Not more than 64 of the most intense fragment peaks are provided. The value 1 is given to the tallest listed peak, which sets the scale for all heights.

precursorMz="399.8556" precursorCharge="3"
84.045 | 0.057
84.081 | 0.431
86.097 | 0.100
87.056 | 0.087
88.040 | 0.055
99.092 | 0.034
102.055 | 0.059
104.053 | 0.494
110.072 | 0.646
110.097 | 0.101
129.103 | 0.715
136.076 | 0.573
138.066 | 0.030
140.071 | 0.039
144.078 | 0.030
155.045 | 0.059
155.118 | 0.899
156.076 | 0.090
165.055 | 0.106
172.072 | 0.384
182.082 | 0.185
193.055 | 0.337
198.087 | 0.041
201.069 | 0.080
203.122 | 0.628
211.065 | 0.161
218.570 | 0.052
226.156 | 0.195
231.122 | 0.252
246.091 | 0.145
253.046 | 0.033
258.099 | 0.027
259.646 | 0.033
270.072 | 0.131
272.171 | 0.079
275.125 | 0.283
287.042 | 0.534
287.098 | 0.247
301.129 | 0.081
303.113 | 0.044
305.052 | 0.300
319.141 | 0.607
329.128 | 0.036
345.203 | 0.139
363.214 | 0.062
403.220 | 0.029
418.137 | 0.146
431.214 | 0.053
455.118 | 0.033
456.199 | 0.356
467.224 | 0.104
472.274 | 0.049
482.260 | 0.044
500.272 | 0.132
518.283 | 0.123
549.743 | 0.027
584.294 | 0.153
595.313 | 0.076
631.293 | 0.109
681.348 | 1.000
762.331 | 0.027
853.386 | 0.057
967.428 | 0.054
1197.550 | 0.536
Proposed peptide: VMNGDPKHHY
Match confidence: firm
Not ruled out: none found
PTMs: none
Formula: C52H76N16O15S
Calculated monoisotopic mass: 1196.5397 Da
Precursor mass error: +4.4 ppm
Matched intensity: 51%
Bonds covered: 6 of 9
Protein match: Cysteine desulfurase (NFS1, Q9Y697)
Residues the ladder does not order: M2-D5
Fragment matches: 182.082 y1 +Y; 319.141 y2 +H; 456.199 y3 +H; 584.294 y4 +K; 681.348 y5 +P; 549.743 y9²⁺; 301.129 y2-H2O; 203.122 a2; 1197.550 parent; 287.098 internal NGD; 303.113 internal MNG; 363.214 internal PKH; 403.220 internal KHH; 418.137 internal MNGD; 500.272 internal PKHH; 84.081 imm(K-NH3); 87.056 imm(N); 88.040 imm(D); 104.053 imm(M); 110.072 imm(H); 136.076 imm(Y)

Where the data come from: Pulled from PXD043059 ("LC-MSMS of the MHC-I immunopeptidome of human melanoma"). Sample: Homo sapiens. Experimental condition: extract: MHC class I immunoprecipitated peptides. Peptides analyzed as is, no protease digest. Note that the instrument was orbitrap.